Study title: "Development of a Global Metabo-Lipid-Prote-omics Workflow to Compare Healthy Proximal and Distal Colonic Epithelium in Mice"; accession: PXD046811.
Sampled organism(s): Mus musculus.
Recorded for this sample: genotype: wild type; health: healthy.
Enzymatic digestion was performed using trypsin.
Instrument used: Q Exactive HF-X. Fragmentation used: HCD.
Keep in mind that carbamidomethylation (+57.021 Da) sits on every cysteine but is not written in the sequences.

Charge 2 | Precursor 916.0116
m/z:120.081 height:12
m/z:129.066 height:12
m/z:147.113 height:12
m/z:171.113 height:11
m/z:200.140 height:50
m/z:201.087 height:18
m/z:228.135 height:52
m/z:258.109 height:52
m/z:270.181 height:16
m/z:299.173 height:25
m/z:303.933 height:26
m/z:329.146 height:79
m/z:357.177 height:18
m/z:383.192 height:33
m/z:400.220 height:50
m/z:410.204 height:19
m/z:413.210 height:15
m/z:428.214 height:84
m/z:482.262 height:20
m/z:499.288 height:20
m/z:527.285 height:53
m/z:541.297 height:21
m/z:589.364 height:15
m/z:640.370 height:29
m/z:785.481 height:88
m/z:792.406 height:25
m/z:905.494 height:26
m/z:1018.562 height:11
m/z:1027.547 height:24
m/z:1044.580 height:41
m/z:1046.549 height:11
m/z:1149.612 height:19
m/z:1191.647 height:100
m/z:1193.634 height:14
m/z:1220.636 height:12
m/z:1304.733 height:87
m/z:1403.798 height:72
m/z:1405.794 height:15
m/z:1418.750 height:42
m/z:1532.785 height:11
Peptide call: AGEAVVLFQMPVSELLK
Probability: 90%
Other possibilities: -
Calculated mass: 1829.9961 Da
Mass error: +6.8 ppm
Explained intensity: 69%
Backbone bonds with an ion: 10 of 16
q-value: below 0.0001
Protein match: Beta-mannosidase (Manba, Q8K2I4)
Taxon: Mus musculus
Precursor neutral mass: 1830.009 Da
Order taken from the database: A1-G2, Q9-M10, P11-V12, S13-L16
Interpreted peaks:
- F immonium, 120.081
- b2, 129.066
- y1, 147.113
- int AV, 171.113
- int EA, 201.087
- b3, 258.109
- int AVV, 270.181
- b4, 329.146
- int GEAV, 357.177
- a5, 400.220
- b5-H2O, 410.204
- b5, 428.214
- a6, 499.288
- b6, 527.285
- y5, 589.364
- b7, 640.370
- y7, 785.481
- y9-NH3, 1027.547
- y9, 1044.580
- b10, 1046.549
- y10, 1191.647
- y11, 1304.733
- y12, 1403.798
Looks chimeric with: NIANPTAMLLSATNMLR, 2+, precursor 915.98. Ions: b2 228.135, b3 299.173, y7 792.406, y8 905.494, y10 1149.612, y13 1418.750